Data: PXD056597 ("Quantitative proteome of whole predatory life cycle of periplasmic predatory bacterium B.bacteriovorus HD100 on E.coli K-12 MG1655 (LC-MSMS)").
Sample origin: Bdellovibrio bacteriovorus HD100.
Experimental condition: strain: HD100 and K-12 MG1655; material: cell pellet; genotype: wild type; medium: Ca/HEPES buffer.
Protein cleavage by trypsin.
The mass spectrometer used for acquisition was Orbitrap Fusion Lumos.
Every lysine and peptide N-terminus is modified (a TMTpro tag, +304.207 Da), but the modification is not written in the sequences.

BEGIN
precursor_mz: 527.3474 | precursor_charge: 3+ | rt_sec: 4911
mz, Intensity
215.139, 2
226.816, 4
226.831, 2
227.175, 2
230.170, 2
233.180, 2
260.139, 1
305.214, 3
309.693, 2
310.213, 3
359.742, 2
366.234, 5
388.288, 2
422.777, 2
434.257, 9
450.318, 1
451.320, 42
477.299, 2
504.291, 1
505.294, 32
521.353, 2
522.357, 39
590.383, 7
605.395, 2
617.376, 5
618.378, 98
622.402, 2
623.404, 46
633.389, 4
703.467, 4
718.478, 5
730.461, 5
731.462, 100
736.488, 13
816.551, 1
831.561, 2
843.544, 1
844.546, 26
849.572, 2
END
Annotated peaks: 451.320 = y1 +K; 522.357 = y2 +A; 623.404 = y3 +T; 736.488 = y4 +L; 849.572 = y5 +I; 434.257 = b1 +E; 505.294 = b2 +A; 618.378 = b3 +I; 731.462 = b4 +I; 844.546 = b5 +I; 605.395 = y3-H2O; 718.478 = y4-H2O; 359.742 = y4-H2O 2+; 831.561 = y5-H2O; 477.299 = a2; 590.383 = a3; 703.467 = a4; 816.551 = a5; 215.139 = int LT; 227.175 = int II; 305.214 = cleaved tag
Best candidate: EAIIILTAK
Posterior probability: 0.99
Mods: only the fixed ones; Monoisotopic mass: 1579.0206 Da; Mass error: -0.1 ppm; Backbone bonds with an ion: 8 of 8; Measured neutral mass: 1579.020 Da